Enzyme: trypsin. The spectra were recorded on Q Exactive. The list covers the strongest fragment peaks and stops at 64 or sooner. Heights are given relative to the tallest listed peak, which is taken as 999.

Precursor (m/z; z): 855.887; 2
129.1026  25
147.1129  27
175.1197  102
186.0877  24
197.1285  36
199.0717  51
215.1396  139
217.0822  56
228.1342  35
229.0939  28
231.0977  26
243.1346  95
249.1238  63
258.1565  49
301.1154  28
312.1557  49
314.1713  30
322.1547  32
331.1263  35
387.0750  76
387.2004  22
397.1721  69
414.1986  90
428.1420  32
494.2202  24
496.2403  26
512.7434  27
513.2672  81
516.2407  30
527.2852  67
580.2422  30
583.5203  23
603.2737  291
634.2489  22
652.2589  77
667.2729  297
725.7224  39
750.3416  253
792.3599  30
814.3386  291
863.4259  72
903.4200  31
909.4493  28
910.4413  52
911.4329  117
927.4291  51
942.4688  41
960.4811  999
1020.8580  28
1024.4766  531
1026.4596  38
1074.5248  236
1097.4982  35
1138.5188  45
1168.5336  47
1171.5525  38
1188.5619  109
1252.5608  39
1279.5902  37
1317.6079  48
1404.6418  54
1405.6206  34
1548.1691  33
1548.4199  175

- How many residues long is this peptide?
  14 residues.

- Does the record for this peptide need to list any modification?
  Yes. Modification entry: oxidation on M13.

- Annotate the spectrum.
  y1 +R	175.12
y2 +M[Oxidation]	322.15
y4 +EE	580.24
y5 +S	667.27
y6 +F	814.34
y7 +L	927.43
y8 +P	1024.48
y8++	512.74
y9 +N	1138.52
y10 +N	1252.56
b2 +EL	243.13
y2-CH4SO	258.16
y3-CH4SO	387.20
y4-CH4SO	516.24
y5-CH4SO	603.27
y6-CH4SO	750.34
y7-CH4SO	863.43
y8-CH4SO	960.48
y9-CH4SO	1074.52
y10-CH4SO	1188.56
y11-CH4SO	1317.61
y12-CH4SO	1404.64
b3-H2O	312.16
a2	215.14
internal SEN	331.13

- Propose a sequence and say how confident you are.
  ELSENNPLFSEEM[Oxidation]R
Certainty: 98%